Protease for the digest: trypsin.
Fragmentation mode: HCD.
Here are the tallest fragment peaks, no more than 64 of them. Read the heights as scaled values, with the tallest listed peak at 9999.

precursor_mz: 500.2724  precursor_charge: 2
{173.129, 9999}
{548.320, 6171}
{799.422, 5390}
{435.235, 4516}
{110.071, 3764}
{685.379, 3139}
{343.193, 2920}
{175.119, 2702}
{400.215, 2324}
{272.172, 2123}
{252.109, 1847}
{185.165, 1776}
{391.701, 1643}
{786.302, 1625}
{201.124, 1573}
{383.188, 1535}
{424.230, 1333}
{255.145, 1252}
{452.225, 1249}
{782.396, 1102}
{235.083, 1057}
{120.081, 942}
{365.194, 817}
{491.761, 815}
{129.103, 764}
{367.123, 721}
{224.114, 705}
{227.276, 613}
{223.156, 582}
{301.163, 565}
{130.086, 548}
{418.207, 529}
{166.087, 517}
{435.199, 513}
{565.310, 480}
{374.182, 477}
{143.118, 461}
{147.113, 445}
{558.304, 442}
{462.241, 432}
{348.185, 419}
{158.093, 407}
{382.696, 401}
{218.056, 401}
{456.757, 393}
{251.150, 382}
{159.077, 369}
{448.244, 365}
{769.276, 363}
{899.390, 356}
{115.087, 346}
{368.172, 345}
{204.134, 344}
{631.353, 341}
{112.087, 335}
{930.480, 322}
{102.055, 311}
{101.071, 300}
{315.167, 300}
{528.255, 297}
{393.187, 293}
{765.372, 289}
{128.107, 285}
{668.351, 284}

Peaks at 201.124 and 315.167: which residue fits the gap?
Here the gap is 114.043, a match for asparagine (N) with its residue mass of 114.043.

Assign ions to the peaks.
175.119 is y1, 272.172 is y2, 435.235 is y3, 548.320 is y4, 685.379 is y5, 343.193 is y5^2, 799.422 is y6, 400.215 is y6^2, 456.757 is y7^2, 201.124 is b2, 315.167 is b3, 452.225 is b4, 565.310 is b5, 158.093 is y1-NH3, 255.145 is y2-NH3, 418.207 is y3-NH3, 668.351 is y5-NH3, 782.396 is y6-NH3, 391.701 is y6-NH3^2, 448.244 is y7-NH3^2, 435.199 is b4-NH3, 173.129 is a2, 424.230 is a4, 491.761 is precursor-NH3^2, 223.156 is internal HI-CO, 224.114 is internal NH-CO, 251.150 is internal HI, 252.109 is internal NH, 365.194 is internal INH, 528.255 is internal NHIY, 110.071 is imm H, 112.087 is imm R-NH3

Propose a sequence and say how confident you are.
{"SINHIYPR": 0.99}

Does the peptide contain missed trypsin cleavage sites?
Missed sites: 0.

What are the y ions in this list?
y1, y2, y3, y4, y5, y6 and y7.

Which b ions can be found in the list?
b2, b3, b4 and b5.